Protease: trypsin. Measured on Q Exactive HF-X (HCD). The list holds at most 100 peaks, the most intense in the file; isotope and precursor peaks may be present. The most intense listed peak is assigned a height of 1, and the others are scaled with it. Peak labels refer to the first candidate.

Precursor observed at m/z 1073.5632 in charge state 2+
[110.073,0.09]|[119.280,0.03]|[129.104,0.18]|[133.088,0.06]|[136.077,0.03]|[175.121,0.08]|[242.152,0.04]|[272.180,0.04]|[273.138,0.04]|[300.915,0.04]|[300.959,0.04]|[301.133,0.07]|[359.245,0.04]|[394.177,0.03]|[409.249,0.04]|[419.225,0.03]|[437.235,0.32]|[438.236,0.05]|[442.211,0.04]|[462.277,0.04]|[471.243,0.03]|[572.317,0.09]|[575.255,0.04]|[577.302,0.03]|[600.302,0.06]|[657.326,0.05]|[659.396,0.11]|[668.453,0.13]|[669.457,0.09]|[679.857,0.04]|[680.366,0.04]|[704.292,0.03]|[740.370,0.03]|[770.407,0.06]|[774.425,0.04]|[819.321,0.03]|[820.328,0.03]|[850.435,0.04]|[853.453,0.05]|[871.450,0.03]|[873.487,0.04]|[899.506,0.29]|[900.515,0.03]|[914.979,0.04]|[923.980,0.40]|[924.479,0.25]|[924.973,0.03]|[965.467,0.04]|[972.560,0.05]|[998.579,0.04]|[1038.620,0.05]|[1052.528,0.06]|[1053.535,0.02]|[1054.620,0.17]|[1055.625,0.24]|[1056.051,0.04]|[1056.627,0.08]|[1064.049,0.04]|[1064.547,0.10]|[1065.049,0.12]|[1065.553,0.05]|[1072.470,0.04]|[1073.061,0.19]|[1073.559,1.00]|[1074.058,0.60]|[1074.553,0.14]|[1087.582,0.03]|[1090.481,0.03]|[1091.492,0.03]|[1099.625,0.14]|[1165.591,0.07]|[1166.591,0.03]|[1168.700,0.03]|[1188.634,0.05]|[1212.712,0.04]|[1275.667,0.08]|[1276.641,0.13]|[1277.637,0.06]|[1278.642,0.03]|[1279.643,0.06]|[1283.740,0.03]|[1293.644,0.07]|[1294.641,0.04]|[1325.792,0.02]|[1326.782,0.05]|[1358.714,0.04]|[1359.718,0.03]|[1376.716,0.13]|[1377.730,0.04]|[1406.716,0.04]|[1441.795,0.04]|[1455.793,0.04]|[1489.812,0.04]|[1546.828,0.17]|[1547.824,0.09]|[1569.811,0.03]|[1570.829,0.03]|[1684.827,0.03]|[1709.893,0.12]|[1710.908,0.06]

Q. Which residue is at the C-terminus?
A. Arginine, symbol R.

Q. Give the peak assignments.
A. [(175.12, "y(1) +R"), (359.25, "y(3) +AL"), (659.40, "y(6) +TAQ"), (774.43, "y(7) +D"), (873.49, "y(8) +V"), (972.56, "y(9) +V"), (1087.58, "y(10) +D"), (1188.63, "y(11) +T"), (1275.67, "y(12) +S"), (1376.72, "y(13) +T"), (1489.81, "y(14) +L"), (1546.83, "y(15) +G"), (1709.89, "y(16) +Y"), (923.98, "y(17)^2+ +H"), (437.24, "b(3) +WIH"), (600.30, "b(4) +Y"), (657.33, "b(5) +G"), (770.41, "b(6) +L"), (871.45, "b(7) +T"), (1358.71, "y(13)-H2O"), (679.86, "y(13)-H2O^2+"), (914.98, "y(17)-H2O^2+"), (419.23, "b(3)-H2O"), (853.45, "b(7)-H2O"), (272.18, "a(2)"), (1064.55, "precursor-H2O^2+"), (1073.56, "precursor^2+"), (273.14, "int(HY-CO)"), (301.13, "int(HY)"), (471.24, "int(IHYG)"), (110.07, "H immonium"), (136.08, "Y immonium"), (438.24, "b(3) isotope"), (924.48, "y(17)^2+ isotope"), (924.97, "y(17)^2+ 2nd isotope"), (1065.05, "precursor-H2O^2+ isotope"), (1065.55, "precursor-H2O^2+ 2nd isotope"), (1074.06, "precursor^2+ isotope"), (1074.55, "precursor^2+ 2nd isotope"), (1359.72, "y(13)-H2O isotope"), (1377.73, "y(13) isotope"), (1547.82, "y(15) isotope"), (1710.91, "y(16) isotope")]

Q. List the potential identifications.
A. WIHYGLTSTDVVDTAQALR
ID confidence: confident
Alternative assignments: none close
Further peaks fit a co-eluting peptide: GMSVTDTGDAITVPVGEATLGR (2+), giving y(9) 899.51, y(10) 998.58, y(11) 1099.63, y(12) 1212.71, y(13) 1283.74, y(15) 1455.79